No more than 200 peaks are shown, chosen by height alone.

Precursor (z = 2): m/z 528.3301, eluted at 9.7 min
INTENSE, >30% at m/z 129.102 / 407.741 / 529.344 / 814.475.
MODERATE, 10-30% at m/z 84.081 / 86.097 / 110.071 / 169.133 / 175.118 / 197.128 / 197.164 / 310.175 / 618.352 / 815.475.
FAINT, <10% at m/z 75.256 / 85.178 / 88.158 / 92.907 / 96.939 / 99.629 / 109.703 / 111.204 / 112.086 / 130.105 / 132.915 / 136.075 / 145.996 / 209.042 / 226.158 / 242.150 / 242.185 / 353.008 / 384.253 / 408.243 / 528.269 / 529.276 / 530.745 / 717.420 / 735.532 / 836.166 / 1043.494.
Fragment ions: 175.118 -> y1 +R | 618.352 -> y5 | 717.420 -> y6 +V | 814.475 -> y7 +P | 407.741 -> y7++ | 242.185 -> b2 +KI | 84.081 -> imm(K-NH3) | 86.097 -> imm(L/I) | 112.086 -> imm(R-NH3) | 408.243 -> y7++ 13C | 815.475 -> y7 13C
Call: KIPVESVKR
Assignment confidence: secure
PTMs: none; Chemical formula: C47H86N14O13; Calculated monoisotopic mass: 1054.6499 Da; Mass error: -4.0 ppm; Bonds covered: 4 of 8; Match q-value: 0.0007; Organism: Nitrospira moscoviensis; Observed mass: 1054.646 Da; Order not fixed by the main ion series: K1-I2, E5-K8

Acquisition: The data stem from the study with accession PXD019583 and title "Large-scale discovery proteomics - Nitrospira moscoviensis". The sample comes from Nitrospira moscoviensis. The sample: run type: fraction series; strain: M-1; genome: NZ_CP011801.1; material: cells; medium: NOB mineral salts medium with nitrite; setting: membrane bioreactor, steady state; extract: soluble protein fraction, high pH reversed-phase fractionated; fraction: high pH fraction 3. Digestion: trypsin. Spectra were acquired on Q Exactive.